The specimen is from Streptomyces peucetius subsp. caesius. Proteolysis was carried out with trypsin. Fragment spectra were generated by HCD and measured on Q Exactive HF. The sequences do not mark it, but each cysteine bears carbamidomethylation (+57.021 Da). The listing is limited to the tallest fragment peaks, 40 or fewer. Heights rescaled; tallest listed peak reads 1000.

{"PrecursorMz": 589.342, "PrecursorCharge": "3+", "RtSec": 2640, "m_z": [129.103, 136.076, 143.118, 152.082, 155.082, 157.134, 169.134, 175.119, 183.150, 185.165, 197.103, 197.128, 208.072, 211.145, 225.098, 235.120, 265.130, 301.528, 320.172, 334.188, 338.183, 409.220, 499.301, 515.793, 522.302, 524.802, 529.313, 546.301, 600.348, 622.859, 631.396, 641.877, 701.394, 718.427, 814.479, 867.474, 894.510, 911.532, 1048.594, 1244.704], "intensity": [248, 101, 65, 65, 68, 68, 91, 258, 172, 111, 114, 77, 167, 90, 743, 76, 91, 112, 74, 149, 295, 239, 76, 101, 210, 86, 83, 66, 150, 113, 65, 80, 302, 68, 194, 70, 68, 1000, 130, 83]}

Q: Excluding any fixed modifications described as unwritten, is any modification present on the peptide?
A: No, none.

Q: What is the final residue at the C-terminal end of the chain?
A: R, arginine.

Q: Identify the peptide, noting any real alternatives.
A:
* SHLALPVHPLTAGPSLR [0.99]

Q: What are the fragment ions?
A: y9 at 911.53, b2 at 225.10, y7 at 701.39, b3 at 338.18, y1 at 175.12, b4 at 409.22, b5 at 522.30, y8 at 814.48, int LP-28 at 183.15, y6 at 600.35, int PVH at 334.19, y10 at 1048.59, a2 at 197.10, y12(2+) at 622.86, y10-18(2+) at 515.79, int PV-28 at 169.13, int LP at 211.15, y10(2+) at 524.80, y12 at 1244.70, y5 at 529.31, int PV at 197.13, int HP at 235.12, b3-18 at 320.17, int GP at 155.08, b7 at 718.43, y9-17 at 894.51

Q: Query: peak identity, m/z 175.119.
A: The ion observed at m/z 175.119 is y1. It represents the last residue (R), charge 1+.

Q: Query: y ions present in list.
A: y1, y5, y6, y7, y8, y9, y10 and y12.

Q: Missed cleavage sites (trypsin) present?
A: Missed cleavages: none.